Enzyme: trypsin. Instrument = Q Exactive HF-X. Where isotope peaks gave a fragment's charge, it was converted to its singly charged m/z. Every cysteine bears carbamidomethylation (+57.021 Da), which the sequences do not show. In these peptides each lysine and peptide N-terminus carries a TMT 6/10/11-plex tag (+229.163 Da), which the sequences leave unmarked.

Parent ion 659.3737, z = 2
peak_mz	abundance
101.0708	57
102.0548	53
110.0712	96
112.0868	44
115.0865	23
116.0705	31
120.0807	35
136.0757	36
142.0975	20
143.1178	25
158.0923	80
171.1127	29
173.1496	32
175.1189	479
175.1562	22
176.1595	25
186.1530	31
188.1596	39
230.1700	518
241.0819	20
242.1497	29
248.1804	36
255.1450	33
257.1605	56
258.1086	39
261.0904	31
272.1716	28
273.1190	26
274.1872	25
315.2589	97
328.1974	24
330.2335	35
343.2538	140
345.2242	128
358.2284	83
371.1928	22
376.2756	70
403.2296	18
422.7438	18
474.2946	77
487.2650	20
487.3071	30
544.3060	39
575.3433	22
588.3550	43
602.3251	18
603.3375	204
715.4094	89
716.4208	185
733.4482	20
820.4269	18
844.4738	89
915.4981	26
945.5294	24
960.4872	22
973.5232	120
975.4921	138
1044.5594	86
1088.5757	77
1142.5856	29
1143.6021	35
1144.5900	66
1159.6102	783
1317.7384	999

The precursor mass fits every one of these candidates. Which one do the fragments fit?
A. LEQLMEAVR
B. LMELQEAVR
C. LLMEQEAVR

Option B. Count the b and y ions that match: 8 for A, 13 for B and 10 for C.

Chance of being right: 0.99
Fragment matches: 175.1189 (y1) | 274.1872 (y2) | 345.2242 (y3) | 602.3251 (y5) | 715.4094 (y6) | 975.4921 (y8) | 343.2538 (b1) | 474.2946 (b2) | 603.3375 (b3) | 716.4208 (b4) | 844.4738 (b5) | 973.5232 (b6) | 1044.5594 (b7) | 158.0923 (y1-NH3) | 257.1605 (y2-NH3) | 328.1974 (y3-NH3) | 315.2589 (a1) | 575.3433 (a3) | 945.5294 (a6) | 1317.7384 (p) | 371.1928 (ELQ internal) | 101.0708 (Q immonium) | 102.0548 (E immonium) | 112.0868 (R-NH3 immonium) | 230.1700 (cleaved tag)